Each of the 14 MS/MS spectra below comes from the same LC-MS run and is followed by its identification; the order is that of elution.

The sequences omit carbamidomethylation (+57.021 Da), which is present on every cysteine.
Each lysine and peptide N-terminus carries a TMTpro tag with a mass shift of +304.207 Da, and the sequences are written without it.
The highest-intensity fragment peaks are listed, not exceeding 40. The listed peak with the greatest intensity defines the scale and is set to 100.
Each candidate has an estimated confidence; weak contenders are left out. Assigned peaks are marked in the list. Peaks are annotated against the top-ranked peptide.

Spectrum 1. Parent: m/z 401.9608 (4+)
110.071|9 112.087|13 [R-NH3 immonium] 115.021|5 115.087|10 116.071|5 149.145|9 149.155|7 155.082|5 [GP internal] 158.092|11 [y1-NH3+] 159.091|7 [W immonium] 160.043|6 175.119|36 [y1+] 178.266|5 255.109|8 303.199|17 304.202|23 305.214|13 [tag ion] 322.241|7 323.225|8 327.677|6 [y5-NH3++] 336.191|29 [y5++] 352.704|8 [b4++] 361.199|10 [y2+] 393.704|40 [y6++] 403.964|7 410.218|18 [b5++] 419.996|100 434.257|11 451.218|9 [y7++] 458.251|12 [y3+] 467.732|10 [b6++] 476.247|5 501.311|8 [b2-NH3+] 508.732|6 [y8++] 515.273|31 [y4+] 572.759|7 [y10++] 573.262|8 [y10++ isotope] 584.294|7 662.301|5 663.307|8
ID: RGADDDRGPWR (99%)

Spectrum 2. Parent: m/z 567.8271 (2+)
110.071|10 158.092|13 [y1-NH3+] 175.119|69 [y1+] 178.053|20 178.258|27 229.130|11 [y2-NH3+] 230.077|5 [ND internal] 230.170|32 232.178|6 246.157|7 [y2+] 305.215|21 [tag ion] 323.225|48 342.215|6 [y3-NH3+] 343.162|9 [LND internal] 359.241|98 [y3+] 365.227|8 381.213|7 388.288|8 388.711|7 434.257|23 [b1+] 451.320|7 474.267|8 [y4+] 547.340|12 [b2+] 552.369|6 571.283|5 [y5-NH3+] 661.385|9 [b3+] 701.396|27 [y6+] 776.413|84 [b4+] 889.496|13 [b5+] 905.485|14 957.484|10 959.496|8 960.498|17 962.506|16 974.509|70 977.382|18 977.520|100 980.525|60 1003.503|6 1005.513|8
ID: ELNDLAR (99%)

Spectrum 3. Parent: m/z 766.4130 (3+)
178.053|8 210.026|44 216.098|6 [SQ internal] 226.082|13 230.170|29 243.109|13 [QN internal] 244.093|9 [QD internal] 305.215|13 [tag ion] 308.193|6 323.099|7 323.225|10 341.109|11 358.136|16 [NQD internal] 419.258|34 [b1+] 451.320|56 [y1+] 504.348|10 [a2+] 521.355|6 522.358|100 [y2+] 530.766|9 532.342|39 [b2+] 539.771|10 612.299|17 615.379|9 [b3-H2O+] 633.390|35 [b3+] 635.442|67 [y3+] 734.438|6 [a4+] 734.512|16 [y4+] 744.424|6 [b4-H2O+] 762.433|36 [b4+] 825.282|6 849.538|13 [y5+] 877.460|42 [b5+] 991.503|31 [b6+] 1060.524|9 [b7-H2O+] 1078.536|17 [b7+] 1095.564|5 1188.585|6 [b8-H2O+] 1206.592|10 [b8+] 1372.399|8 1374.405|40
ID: NLTEDNSQNQDVIAK (99%)

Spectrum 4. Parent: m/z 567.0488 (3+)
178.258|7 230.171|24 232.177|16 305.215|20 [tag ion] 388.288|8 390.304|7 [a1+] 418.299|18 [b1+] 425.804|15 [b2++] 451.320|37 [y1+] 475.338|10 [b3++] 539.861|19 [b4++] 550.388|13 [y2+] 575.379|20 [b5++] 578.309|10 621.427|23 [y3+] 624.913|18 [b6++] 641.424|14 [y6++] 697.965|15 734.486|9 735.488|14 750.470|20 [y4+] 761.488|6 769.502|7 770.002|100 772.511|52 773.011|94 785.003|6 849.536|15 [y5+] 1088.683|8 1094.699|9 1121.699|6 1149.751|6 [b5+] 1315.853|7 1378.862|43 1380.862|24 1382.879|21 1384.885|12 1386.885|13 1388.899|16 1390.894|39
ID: LKVEAVK (99%)

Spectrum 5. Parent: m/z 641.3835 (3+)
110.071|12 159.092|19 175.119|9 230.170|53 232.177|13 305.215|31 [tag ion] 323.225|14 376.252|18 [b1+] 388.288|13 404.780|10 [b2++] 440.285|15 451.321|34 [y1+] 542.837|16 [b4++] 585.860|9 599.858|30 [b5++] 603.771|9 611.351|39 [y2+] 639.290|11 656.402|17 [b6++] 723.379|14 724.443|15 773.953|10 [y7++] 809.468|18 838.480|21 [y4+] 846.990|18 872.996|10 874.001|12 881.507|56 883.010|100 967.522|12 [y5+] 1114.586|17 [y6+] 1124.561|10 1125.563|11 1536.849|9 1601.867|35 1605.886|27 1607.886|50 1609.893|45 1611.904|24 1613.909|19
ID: AKFENLCK (99%)

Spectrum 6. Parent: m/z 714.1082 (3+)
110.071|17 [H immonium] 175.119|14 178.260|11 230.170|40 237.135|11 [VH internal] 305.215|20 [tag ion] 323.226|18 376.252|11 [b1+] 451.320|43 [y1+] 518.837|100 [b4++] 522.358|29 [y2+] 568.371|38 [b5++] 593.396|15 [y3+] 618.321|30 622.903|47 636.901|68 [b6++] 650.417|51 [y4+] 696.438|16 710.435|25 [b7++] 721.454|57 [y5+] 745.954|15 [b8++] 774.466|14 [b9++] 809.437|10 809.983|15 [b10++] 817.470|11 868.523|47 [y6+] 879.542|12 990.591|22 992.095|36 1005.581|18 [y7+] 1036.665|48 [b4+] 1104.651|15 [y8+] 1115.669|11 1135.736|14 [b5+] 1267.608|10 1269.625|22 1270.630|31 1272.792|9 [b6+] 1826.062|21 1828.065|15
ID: AKLDVHFAGAAK (99%)

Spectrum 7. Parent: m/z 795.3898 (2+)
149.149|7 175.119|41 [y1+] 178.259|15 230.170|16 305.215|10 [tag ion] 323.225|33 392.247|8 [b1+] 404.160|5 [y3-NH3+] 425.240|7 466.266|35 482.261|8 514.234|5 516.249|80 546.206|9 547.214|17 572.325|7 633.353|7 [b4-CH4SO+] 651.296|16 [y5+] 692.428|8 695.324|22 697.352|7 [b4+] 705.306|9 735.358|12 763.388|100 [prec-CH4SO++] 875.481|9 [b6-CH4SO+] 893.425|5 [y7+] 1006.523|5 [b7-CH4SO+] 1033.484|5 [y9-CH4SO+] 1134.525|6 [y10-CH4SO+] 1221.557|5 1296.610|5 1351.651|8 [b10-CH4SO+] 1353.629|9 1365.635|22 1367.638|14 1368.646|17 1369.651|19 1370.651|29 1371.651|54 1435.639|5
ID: STGM[Oxidation]IEMVMDR (90%)

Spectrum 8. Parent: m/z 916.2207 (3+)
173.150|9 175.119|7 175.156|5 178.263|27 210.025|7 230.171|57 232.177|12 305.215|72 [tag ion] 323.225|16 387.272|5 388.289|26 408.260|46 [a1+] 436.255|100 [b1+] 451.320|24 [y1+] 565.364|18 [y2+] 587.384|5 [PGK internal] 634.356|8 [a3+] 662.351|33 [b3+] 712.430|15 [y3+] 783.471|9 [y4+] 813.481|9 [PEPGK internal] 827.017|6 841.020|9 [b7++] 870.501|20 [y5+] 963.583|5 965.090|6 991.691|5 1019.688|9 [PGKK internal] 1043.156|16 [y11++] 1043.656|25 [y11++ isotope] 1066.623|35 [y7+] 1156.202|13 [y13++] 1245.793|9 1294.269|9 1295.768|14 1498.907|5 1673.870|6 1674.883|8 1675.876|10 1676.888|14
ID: MPEPGKKPVSAFNK (99%)

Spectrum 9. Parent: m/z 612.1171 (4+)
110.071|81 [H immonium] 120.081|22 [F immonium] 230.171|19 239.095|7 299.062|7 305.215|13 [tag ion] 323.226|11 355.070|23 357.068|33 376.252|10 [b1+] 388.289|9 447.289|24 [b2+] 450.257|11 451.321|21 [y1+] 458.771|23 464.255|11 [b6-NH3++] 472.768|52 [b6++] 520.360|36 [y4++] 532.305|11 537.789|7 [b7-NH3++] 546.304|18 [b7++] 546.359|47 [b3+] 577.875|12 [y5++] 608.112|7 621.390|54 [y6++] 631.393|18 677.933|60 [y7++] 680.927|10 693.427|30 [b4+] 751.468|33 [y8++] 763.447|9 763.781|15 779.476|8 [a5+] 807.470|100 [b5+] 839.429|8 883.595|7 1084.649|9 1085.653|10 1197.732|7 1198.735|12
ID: AAVFNHFISDGVKK (99%)

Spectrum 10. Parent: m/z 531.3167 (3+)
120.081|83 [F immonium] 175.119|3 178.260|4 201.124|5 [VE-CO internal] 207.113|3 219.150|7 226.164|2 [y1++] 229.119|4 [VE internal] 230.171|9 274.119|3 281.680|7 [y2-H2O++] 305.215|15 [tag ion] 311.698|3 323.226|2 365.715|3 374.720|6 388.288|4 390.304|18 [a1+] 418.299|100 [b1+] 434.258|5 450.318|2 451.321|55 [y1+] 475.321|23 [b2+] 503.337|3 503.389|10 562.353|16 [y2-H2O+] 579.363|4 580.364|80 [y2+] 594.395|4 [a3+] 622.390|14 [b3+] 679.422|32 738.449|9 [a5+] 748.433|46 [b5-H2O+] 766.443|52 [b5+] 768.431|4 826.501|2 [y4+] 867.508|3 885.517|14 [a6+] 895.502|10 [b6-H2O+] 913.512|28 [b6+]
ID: IGFGSFVEK (98%)

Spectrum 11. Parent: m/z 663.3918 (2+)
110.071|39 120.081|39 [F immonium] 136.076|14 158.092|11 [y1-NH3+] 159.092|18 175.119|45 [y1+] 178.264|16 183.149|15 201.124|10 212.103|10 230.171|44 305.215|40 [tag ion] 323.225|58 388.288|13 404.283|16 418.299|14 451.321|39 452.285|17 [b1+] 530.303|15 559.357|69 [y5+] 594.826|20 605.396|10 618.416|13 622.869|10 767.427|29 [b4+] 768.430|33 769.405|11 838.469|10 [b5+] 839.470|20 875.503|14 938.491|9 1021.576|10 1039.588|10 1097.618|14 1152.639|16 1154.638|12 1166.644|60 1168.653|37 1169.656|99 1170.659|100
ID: FSLDALSLR (99%)

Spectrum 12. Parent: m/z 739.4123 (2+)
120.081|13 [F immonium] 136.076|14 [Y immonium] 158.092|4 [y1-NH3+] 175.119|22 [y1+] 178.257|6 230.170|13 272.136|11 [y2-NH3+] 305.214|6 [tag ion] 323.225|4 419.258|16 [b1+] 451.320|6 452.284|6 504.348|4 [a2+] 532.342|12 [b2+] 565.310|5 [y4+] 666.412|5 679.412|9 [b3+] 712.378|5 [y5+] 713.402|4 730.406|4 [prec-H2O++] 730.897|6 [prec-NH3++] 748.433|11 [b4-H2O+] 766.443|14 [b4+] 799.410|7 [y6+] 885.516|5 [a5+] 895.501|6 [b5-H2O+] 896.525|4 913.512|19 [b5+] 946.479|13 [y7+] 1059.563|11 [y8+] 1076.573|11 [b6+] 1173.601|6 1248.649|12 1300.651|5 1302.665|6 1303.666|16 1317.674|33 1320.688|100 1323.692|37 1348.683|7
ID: NIFSFYLNR (99%)

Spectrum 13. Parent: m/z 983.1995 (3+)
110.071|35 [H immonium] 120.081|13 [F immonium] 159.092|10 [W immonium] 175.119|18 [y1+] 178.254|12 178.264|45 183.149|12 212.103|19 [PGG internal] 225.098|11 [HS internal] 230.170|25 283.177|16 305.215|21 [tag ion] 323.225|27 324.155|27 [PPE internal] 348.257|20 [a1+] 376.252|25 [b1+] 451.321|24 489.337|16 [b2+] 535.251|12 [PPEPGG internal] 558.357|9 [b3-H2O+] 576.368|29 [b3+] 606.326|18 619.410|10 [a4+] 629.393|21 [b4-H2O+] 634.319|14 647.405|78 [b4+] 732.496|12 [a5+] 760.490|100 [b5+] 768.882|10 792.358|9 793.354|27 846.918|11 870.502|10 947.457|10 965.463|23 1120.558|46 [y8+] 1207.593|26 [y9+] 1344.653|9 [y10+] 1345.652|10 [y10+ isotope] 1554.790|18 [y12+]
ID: ALSALPPEPGGVPLHSPWTFWLDR (90%)

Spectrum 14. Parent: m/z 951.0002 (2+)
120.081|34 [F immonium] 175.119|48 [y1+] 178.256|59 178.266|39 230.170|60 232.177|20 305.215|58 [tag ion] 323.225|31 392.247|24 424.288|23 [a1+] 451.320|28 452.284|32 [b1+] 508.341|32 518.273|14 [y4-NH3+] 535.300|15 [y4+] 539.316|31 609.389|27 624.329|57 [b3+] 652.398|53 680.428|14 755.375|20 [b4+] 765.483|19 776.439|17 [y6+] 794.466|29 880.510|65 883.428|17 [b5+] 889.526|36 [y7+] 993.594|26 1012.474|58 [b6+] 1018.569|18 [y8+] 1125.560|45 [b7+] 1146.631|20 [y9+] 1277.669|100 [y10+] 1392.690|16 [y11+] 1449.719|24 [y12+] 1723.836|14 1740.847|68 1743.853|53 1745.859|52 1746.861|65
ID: FGDMQEIIQNFVR (99%)
Further peaks fit a co-eluting peptide: SFLLDLLNATGK [z=2] - y1+ 451.320, y2+ 508.341, b2+ 539.316, y3+ 609.389, b3+ 652.398, y4+ 680.428, b4+ 765.483, y5+ 794.466, b5+ 880.510, b6+ 993.594

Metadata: Origin (species): Mus musculus. Recorded for this sample: material: heart. Peptides were produced with trypsin as the protease. The mass spectrometer used was Orbitrap Fusion Lumos, with HCD as the fragmentation method.